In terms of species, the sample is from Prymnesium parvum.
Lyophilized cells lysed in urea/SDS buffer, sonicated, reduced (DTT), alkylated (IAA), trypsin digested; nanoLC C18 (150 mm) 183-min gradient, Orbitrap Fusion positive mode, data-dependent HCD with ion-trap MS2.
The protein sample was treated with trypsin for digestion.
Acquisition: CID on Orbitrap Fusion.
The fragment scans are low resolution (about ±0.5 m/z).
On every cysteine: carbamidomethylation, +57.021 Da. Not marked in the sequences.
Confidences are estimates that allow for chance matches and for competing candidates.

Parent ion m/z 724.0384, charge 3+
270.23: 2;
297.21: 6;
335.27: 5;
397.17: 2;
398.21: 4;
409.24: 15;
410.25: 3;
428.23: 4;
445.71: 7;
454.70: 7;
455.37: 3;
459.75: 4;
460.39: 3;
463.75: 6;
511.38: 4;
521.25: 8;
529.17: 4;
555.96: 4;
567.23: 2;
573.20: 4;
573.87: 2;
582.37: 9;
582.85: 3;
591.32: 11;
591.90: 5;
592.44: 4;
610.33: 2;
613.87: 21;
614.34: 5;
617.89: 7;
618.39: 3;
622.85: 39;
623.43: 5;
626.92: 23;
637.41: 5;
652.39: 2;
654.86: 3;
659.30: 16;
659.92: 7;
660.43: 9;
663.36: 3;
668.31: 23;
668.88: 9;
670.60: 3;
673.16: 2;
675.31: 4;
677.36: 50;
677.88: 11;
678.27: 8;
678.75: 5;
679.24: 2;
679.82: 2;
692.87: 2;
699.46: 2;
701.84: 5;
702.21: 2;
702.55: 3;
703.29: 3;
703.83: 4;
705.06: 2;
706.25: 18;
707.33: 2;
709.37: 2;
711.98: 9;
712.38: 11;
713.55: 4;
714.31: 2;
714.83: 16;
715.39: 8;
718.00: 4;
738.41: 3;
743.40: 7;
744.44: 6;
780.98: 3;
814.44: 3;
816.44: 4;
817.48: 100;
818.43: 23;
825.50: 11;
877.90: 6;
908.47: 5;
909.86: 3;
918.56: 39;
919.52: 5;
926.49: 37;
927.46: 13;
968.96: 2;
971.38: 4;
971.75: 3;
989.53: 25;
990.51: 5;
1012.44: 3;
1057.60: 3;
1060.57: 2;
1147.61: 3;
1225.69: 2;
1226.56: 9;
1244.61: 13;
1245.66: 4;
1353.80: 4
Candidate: TPAKPAATSTPSAATPGAAWTSK
Confidence in the match: 0.99
Modified residues: none
Error: -6.1 ppm
Intensity explained: 60%
Backbone bonds with an ion: 13 of 22
Protein match: Nucleoplasmin-like domain-containing protein (AB1Y20_005902, A0AB34J2Y4)
Protein's organism: Prymnesium parvum
Residues whose order the peaks leave open: T1-A3, P5-A7, S9-T10, P16-G17, T21-K23
Ion assignments: 270.23 -> b3 | 335.27 -> y3 | 398.21 -> b4 | 409.24 -> y8^2+ | 521.25 -> y4 | 555.96 -> b12^2+ | 582.37 -> b13-H2O^2+ | 591.32 -> b13^2+ | 613.87 -> y13-H2O^2+ | 622.85 -> y13^2+ | 626.92 -> b14^2+ | 637.41 -> b7 | 663.36 -> y6 | 668.31 -> b15-H2O^2+ | 677.36 -> b15^2+ | 738.41 -> b8 | 817.48 -> y8 | 818.43 -> y8 isotope | 825.50 -> b9 or b19^2+ | 908.47 -> b10-H2O | 918.56 -> y9 or b20^2+ | 926.49 -> b10 | 927.46 -> b10 isotope | 989.53 -> y10 | 990.51 -> y10 isotope | 1060.57 -> y11 | 1147.61 -> y12 | 1244.61 -> y13 | 1245.66 -> y13 isotope | 1353.80 -> b15